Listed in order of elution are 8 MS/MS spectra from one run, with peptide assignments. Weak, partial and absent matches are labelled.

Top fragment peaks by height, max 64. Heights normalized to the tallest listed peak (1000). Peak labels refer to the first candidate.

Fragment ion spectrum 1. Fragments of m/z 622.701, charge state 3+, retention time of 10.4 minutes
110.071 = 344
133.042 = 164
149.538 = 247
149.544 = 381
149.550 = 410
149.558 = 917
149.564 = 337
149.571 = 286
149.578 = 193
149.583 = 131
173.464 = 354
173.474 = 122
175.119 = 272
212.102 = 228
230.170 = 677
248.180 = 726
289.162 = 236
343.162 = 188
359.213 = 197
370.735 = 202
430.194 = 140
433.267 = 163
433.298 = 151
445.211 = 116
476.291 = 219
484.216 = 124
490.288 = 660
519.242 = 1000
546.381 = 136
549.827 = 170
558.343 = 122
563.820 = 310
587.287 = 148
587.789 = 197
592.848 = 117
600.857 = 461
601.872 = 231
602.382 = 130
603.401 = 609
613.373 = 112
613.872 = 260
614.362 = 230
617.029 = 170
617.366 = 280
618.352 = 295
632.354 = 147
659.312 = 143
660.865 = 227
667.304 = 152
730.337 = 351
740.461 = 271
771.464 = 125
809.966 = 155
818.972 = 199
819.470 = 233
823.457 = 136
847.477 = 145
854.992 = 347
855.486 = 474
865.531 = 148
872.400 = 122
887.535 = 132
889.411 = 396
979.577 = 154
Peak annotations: -
Candidates, best first: none found

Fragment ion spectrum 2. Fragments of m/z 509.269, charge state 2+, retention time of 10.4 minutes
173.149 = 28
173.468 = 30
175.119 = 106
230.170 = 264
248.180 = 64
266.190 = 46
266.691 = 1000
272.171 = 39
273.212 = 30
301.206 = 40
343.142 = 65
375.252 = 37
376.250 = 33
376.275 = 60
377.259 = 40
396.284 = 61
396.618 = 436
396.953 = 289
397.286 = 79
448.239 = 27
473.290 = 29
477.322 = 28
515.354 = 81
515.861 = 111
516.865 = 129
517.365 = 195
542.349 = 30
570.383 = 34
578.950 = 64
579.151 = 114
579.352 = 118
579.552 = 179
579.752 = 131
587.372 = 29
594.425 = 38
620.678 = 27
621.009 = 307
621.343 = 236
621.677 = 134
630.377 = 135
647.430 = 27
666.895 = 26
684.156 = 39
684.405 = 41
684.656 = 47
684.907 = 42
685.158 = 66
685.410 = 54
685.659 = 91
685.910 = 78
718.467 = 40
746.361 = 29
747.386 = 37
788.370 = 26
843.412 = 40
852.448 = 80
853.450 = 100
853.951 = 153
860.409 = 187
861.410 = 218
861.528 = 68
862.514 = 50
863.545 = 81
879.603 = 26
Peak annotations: -
Candidates, best first: unknown

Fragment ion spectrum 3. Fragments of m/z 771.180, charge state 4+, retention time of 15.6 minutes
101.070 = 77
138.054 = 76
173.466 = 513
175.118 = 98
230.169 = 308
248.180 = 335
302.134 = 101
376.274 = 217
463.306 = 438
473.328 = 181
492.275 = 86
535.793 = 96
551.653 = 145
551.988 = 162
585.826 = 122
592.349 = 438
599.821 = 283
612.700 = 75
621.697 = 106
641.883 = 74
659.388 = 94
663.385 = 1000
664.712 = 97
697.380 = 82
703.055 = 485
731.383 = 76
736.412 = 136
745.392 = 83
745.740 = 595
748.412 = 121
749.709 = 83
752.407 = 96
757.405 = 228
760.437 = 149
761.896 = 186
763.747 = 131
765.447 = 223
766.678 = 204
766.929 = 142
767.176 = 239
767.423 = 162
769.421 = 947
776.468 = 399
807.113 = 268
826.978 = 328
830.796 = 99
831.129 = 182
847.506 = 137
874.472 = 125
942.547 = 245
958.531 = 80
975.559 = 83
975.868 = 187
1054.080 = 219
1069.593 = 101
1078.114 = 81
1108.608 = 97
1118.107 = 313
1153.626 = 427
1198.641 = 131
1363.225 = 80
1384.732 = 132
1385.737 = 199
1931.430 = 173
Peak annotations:
376.274,y1 +K(tmt)
463.306,y2 +S
592.349,y3 +E
663.385,y4 +A
776.468,y5 +I
847.506,y6 +A
975.559,y7 +Q
942.547,y13^2
492.275,b8^2
535.793,b9^2 +S
1198.641,b10 +Q
599.821,b10^2
826.978,b12^2 +PK(tmt)
551.653,b12^3
621.697,b14^3 +PI
664.712,b15^3 +E
1054.080,b16^2 +D
703.055,b16^3
1118.107,b17^2 +Q
745.740,b17^3
1153.626,b18^2 +A
769.421,b18^3
807.113,b19^3 +I
830.796,b20^3 +A
958.531,y7-NH3
766.678,precursor-H2O^4
766.929,precursor-NH3^4
101.070,imm Q
230.169,intact tag
551.988,b12^3 isotope
767.176,precursor-NH3^4 isotope
767.423,precursor-NH3^4 2nd isotope
831.129,b20^3 isotope
Candidates, best first:
* (tmt)-RVPGESGASQPK(tmt)PIEDQAIAESK(tmt), 0.98
From protein: Uncharacterized protein (CTHT_0009710, G0S0E3)

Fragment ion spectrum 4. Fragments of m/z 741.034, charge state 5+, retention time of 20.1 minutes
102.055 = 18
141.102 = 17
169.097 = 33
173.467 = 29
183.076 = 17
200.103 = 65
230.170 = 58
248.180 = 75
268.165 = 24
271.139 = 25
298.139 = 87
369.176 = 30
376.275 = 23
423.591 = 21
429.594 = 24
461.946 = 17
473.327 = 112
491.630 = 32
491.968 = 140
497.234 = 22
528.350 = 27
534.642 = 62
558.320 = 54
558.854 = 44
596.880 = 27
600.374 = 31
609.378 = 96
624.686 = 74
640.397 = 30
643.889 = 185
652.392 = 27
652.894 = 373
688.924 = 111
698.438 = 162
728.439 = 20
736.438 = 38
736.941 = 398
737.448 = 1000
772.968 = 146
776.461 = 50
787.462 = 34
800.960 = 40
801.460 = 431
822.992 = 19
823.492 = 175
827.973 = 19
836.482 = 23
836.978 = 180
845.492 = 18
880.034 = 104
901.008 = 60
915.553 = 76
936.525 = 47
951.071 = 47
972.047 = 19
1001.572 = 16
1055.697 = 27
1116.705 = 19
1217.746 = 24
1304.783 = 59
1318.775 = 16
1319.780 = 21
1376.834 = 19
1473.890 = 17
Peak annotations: -
Candidates, best first: unassigned

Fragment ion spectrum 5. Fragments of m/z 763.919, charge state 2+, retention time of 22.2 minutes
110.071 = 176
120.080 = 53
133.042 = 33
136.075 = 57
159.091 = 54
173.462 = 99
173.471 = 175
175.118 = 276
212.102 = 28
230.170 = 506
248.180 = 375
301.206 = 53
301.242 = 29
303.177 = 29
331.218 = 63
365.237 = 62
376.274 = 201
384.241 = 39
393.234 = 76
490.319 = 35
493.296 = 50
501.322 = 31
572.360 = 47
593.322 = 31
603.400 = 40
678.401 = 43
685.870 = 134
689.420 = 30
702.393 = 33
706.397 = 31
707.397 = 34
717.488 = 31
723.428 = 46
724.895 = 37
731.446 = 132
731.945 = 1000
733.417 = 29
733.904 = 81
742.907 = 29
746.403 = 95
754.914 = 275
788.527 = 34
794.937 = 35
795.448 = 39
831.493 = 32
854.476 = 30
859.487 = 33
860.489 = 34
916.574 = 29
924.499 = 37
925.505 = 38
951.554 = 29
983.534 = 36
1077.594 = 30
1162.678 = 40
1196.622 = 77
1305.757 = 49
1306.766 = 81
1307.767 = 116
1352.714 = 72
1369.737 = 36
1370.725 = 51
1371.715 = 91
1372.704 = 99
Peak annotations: -
Candidates, best first: unknown

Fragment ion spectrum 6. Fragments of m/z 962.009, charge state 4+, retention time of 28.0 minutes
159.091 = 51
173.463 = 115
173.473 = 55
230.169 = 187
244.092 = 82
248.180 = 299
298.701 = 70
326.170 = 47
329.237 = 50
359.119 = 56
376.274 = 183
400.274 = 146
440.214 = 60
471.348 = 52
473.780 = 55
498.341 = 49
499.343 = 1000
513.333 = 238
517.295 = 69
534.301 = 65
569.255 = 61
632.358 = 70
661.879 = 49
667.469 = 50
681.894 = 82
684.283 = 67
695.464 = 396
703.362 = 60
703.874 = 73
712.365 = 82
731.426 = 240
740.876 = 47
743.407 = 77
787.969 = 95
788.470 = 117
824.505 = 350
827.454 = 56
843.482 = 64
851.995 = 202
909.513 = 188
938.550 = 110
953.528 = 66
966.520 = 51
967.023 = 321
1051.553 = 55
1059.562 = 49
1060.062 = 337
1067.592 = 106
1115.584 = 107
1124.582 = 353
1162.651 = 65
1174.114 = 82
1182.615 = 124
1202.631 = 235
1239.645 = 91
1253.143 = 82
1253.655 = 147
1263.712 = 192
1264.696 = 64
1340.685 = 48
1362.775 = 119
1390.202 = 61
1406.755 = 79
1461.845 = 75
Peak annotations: -
Candidates, best first: not identified

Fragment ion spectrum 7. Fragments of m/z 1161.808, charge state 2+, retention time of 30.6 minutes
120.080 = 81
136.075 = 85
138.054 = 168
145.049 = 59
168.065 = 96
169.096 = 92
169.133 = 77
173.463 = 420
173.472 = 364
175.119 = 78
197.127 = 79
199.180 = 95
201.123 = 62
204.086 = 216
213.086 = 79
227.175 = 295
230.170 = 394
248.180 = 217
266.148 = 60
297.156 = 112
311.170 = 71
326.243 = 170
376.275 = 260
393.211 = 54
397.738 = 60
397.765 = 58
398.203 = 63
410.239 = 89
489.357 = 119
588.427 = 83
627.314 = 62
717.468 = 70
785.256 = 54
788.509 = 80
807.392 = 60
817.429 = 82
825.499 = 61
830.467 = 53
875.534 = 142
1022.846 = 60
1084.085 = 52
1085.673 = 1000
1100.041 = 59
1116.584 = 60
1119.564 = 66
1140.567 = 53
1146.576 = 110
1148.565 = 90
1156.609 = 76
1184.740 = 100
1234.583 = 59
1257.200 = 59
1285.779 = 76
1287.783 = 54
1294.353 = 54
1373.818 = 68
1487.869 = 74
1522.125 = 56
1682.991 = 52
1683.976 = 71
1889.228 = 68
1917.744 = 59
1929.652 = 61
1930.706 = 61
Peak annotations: -
Candidates, best first: no peptide assigned

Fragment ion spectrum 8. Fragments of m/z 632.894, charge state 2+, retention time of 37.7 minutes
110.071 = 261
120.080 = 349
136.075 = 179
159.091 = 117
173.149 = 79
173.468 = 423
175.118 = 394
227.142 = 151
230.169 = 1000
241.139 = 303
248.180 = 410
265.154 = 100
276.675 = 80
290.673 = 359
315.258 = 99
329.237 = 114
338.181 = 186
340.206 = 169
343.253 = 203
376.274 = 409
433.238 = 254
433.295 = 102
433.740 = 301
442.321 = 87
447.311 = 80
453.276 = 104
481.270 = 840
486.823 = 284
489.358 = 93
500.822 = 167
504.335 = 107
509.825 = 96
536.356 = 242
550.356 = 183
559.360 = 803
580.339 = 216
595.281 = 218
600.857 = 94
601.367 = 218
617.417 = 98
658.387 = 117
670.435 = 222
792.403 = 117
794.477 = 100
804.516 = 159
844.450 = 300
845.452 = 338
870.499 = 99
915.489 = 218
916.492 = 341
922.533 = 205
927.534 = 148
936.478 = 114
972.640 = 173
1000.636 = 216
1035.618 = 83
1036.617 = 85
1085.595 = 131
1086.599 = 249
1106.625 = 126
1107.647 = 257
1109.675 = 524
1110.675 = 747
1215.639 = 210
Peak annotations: -
Candidates, best first: not identified

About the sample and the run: This sample is of Thermochaetoides thermophila origin. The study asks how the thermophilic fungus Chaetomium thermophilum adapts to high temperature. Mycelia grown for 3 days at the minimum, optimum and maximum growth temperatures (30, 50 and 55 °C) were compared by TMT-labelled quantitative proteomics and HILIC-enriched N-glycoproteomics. Digestion: trypsin. Mass spectrometer: Q Exactive Plus. Fragmentation method: HCD.